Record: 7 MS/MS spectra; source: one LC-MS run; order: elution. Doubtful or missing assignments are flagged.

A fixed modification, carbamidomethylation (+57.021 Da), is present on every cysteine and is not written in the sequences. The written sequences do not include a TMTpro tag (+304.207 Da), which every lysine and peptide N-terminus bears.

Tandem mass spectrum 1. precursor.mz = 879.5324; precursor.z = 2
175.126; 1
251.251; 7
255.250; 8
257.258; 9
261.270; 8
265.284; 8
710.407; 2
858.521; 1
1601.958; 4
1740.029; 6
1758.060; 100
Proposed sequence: KPVDRPQPGR (0.60) / something unlisted (0.40)
Assigned peaks: y6+ 710.407, prec+ 1758.060

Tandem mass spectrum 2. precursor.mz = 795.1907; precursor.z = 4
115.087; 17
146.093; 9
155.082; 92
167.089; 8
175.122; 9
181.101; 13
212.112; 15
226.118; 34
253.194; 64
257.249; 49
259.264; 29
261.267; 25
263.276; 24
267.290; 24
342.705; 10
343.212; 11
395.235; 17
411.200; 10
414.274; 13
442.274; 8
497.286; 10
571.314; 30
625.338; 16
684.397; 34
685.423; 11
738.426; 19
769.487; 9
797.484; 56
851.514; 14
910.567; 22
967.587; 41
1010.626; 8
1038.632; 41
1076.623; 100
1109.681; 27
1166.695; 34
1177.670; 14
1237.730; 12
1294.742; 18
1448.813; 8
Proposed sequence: HELLLGAAGAGPGAGQPQATPGALLQAGPPR (0.99)
Mods: only the fixed ones
Error: -1.3 ppm
Assigned peaks: int. GP 155.082, y1+ 175.122, int. QP 226.118, b3++ 342.705, int. GQPQ 411.200, a1+ 414.274, b1+ 442.274, y5+ 497.286, b2+ 571.314, y6+ 625.338, b3+ 684.397, y7+ 738.426, a4+ 769.487, b4+ 797.484, y8+ 851.514, b5+ 910.567, b6+ 967.587, b7+ 1038.632, y11+ 1076.623, b8+ 1109.681, b9+ 1166.695, y12+ 1177.670, b10+ 1237.730, b11+ 1294.742, b13+ 1448.813

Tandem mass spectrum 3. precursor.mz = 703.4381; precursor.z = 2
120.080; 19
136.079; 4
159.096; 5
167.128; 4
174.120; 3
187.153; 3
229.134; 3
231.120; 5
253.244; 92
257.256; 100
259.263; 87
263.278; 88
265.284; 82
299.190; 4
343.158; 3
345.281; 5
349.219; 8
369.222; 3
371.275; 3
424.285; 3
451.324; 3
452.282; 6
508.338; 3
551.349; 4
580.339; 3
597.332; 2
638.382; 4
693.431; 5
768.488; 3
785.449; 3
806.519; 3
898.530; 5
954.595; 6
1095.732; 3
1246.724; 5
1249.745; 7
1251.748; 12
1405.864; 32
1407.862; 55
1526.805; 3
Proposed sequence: FVSFLGK (0.90)
Mods: only the fixed ones
Error: -0.7 ppm
Assigned peaks: imm F 120.080, a1+ 424.285, y1+ 451.324, b1+ 452.282, y2+ 508.338, b2+ 551.349, b3+ 638.382, y4+ 768.488, b4+ 785.449, b5+ 898.530, y6+ 954.595, prec+ 1405.864

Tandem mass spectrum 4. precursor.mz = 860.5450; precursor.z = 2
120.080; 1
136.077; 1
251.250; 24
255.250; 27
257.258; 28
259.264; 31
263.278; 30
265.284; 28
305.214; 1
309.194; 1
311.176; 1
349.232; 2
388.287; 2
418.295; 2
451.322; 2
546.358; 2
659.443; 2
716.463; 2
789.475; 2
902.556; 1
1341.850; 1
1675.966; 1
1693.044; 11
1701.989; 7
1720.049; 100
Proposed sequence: LQLGPETLLK (0.90)
Mods: only the fixed ones
Error: -2.2 ppm
Assigned peaks: tag ion 305.214, b1+ 418.295, y1+ 451.322, b2+ 546.358, b3+ 659.443, b4+ 716.463

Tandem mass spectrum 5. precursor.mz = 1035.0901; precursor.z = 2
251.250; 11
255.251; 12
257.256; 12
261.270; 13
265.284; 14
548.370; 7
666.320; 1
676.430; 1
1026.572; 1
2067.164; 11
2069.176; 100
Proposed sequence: CNSGLLMSLIQPK (0.90)
Mods: only the fixed ones
Error: -0.7 ppm
Assigned peaks: y2+ 548.370, b3+ 666.320, y3+ 676.430, prec-NH3++ 1026.572, prec+ 2069.176

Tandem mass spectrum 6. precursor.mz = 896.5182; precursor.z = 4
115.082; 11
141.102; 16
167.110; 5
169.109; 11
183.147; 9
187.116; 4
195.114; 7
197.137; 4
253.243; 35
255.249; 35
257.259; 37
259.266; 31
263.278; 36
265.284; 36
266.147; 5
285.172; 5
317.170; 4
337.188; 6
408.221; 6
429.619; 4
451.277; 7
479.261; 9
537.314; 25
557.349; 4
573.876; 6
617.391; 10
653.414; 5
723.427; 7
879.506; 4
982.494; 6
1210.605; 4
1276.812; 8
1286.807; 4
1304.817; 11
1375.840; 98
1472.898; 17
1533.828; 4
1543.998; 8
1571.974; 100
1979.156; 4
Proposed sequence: KPAAGLSAAPVPPAAAAPLLDLGSDSVPPAPR (0.90)
Mods: only the fixed ones
Error: +0.2 ppm
Assigned peaks: int. PP 195.114, int. PPA 266.147, int. PPAA 337.188, int. PPAAA 408.221, int. PPAAAA 479.261, y5+ 537.314, b6++ 573.876, b7++ 617.391, y10+ 982.494, y12+ 1210.605, b8-H2O+ 1286.807, b8+ 1304.817, b9+ 1375.840, b10+ 1472.898, y15+ 1533.828, b11+ 1571.974

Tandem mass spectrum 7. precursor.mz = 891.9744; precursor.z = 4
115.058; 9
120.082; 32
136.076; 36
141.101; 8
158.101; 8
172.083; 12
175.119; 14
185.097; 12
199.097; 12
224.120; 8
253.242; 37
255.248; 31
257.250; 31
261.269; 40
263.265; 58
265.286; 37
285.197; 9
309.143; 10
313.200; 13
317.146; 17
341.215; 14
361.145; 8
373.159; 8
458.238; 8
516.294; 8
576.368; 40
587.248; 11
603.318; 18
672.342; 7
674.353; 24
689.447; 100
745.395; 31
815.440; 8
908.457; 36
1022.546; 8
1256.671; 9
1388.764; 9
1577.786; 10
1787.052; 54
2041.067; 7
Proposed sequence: TVAIPSGESQINQIALNPTGTFLYAASGNAVR (0.90)
Mods: only the fixed ones
Error: -6.3 ppm
Assigned peaks: imm F 120.082, imm Y 136.076, y1+ 175.119, y5+ 516.294, b3+ 576.368, y6+ 603.318, y7+ 674.353, b4+ 689.447, y8+ 745.395, y9+ 908.457, b10-H2O+ 1256.671

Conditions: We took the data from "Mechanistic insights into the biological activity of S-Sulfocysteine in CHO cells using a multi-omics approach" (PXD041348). Source species: Cricetulus griseus. Enzyme used for proteolysis: trypsin. Data acquired on timsTOF Pro.